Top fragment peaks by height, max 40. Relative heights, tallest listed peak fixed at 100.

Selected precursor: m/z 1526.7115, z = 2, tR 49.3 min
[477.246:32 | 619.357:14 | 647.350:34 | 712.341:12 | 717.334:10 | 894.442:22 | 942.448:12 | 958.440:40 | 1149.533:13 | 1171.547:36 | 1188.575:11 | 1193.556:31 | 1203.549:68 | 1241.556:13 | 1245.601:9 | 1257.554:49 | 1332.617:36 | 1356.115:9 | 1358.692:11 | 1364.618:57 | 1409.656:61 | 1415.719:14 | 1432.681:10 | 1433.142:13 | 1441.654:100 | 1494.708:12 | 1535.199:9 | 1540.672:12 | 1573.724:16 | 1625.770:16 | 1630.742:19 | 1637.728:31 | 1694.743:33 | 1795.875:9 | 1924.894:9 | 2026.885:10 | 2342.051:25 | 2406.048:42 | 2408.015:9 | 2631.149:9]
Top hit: GLPGPPGAPGPQGFQGPPGEP(+15.99)GEP(+15.99)GASGPMGP(+15.99)R (confidence 15%); alternatively GLPGPPGAPGPQGFQGPPGEP(+15.99)GEP(+15.99)GASGP(+15.99)MGPR (confidence 15%); alternatively GLPGPPGAPGPQGFQGPPGEP(+15.99)GEP(+15.99)GASGPM(+15.99)GPR (confidence 10%)
Neutral mass: 3051.408 Da
Marked peaks under the best match: internal-PGPPGA = 477.246; a(8) = 619.357; b(8) = 647.350; y(7) = 717.334; y(10) = 958.440; y(25)^2 = 1203.549; y(13) = 1257.554; y(29)-17^2 = 1356.115; b(15) = 1358.692; y(29)^2 = 1364.618; b(16) = 1415.719; y(31)-18^2 = 1432.681; y(31)-17^2 = 1433.142; y(31)^2 = 1441.654; y(16) = 1540.672; y(17) = 1637.728; y(18) = 1694.743; b(20) = 1795.875; y(21) = 2026.885; y(25) = 2406.048; y(28) = 2631.149

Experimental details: The sample material stems from Homo sapiens. Peptides were produced with trypsin as the protease. Note that the instrument was Q Exactive.